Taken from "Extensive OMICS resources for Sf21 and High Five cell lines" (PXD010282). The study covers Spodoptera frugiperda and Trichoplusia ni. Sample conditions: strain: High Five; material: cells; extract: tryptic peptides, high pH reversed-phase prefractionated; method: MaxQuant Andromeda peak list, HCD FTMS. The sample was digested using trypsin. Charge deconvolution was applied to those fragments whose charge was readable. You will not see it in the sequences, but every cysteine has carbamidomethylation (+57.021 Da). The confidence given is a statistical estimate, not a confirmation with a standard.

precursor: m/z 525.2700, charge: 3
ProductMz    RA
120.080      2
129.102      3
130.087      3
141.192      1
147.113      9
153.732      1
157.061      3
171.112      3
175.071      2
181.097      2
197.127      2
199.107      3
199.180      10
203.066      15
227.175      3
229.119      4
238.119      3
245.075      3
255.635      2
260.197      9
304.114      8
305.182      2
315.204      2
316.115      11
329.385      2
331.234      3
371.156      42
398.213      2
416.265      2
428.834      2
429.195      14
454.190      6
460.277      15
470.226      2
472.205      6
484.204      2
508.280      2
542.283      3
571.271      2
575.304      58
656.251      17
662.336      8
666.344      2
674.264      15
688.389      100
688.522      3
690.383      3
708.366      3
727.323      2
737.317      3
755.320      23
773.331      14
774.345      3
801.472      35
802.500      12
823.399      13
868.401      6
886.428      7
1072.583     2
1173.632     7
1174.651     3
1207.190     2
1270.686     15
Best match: SDTPTGDVLLDEALK
Certainty: 99%
Chemical formula: C67H112N16O27
Precursor mass error: -0.1 ppm
Bond coverage: 12 of 14
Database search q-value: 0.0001
Order not fixed by the main ion series: S1-D2, G6-D7
Peak assignments: 688.389 = y6 | 575.304 = y5 | 371.156 = internal-PTGD | 801.472 = y7 | 755.320 = b8-H2O | 656.251 = b7-H2O | 203.066 = b2 | 674.264 = b7 | 460.277 = y4 | 1270.686 = y12 | 429.195 = internal-LDEA | 773.331 = b8 | 316.115 = internal-DEA | 199.180 = internal-LL-CO | 260.197 = y2 | 147.113 = y1 | 304.114 = b3 | 1173.632 = y11 | 868.401 = b9-H2O | 229.119 = internal-LD | 331.234 = y3 | 129.102 = y1-H2O | 171.112 = internal-TP-CO | 199.107 = internal-TP | 245.075 = internal-DE | 130.087 = y1-NH3 | 227.175 = internal-LL | 175.071 = a2 | 1072.583 = y10 | 470.226 = internal-PTGDV | 484.204 = b5-H2O | 181.097 = internal-TP-H2O